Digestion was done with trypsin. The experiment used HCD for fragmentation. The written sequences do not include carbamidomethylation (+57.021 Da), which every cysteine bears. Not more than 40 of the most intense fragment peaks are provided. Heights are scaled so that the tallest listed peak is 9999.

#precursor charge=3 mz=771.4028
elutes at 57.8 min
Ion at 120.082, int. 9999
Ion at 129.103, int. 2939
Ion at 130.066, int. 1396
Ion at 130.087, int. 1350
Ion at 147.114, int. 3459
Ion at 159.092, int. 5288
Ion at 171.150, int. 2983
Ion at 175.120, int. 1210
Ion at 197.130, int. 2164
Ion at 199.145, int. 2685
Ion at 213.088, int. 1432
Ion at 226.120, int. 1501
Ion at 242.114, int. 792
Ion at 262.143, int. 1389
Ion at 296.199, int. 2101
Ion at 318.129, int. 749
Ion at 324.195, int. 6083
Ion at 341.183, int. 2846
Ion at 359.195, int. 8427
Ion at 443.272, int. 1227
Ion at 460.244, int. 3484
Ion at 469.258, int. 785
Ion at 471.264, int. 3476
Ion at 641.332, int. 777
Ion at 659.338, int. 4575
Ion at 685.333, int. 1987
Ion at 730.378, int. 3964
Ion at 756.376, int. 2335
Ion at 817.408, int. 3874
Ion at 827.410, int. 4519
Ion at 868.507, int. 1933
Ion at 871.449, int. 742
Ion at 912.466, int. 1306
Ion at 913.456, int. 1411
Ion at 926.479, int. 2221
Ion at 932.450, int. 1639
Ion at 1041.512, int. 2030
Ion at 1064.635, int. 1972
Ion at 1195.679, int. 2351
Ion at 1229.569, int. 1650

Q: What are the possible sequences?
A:
* (pyro)-QIVFLQRPVMWNSAAQTPDK (confident, 99%)

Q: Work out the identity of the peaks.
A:
imm F 120.082
y3 359.195
b3 324.195
imm W 159.092
y6 659.338
y7 730.378
y8 817.408
y4 460.244
b4 471.264
y1 147.114
y1-H2O 129.103
y3-H2O 341.183
b10 1195.679
a2 197.130
a3 296.199
b9 1064.635
b7 868.507
int. PD 213.088
y9-H2O 913.456
y2 262.143
y1-NH3 130.087
y16-H2O++ 912.466
y6-H2O 641.332
int. MW 318.129